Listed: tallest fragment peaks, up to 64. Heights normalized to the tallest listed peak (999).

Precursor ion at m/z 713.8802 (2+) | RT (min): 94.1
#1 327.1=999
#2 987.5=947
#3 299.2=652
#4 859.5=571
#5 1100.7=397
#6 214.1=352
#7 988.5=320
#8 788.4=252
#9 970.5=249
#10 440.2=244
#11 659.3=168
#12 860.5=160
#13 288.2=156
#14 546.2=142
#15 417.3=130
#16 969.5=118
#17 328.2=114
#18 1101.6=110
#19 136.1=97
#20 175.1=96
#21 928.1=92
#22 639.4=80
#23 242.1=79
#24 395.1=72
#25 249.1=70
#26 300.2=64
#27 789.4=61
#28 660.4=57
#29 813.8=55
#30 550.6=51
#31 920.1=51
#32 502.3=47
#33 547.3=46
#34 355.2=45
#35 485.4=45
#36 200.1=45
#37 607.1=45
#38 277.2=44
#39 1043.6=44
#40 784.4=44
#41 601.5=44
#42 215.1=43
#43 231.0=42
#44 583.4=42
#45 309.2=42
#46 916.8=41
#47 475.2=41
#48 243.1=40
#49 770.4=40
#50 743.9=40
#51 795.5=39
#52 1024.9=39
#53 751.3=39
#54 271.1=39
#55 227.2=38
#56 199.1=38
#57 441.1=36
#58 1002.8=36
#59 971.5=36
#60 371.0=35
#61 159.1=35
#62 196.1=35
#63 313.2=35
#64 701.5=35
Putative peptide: [+27.9949]-ANLLQAEIEELR
Match probability: 85%
Alternative assignments: another sequence or form - 15%
Modifications: formylation on the N-terminus
Molecular formula: C61H103N17O22
Calculated mass: 1425.7464 Da
Precursor error: -0.4 ppm
Explained intensity: 79%
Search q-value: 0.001
Residues whose order the peaks leave open: A1-N2
Peaks accounted for: b3 at 327.1, y8 at 987.5, a3 at 299.2, y7 at 859.5, y9 at 1100.7, b2 at 214.1, y8 iso1 at 988.5, y6 at 788.4, y8-NH3 at 970.5, b4 at 440.2, y5 at 659.3, y7 iso1 at 860.5, y2 at 288.2, y4 at 546.2, y3 at 417.3, y8-H2O at 969.5, y9 iso1 at 1101.6, y1 at 175.1, b6 at 639.4, y6 iso1 at 789.4, y5 iso1 at 660.4, y4 iso1 at 547.3, b3-H2O at 309.2, y6-H2O at 770.4, b7-NH3 at 751.3, y2-NH3 at 271.1, b4 iso1 at 441.1, y8-NH3 iso1 at 971.5, b2-H2O at 196.1

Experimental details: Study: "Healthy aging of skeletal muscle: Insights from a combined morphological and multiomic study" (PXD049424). Biological source: Homo sapiens. Experimental condition: material: skeletal muscle biopsy; clinical group: healthy (no neuromuscular disorder); extract: whole tissue protein lysate, tryptic digest. Protein cleavage by trypsin. Instrument = Orbitrap Fusion Lumos; fragmentation = HCD. Fragment masses are of low resolution, good to about 0.5 m/z.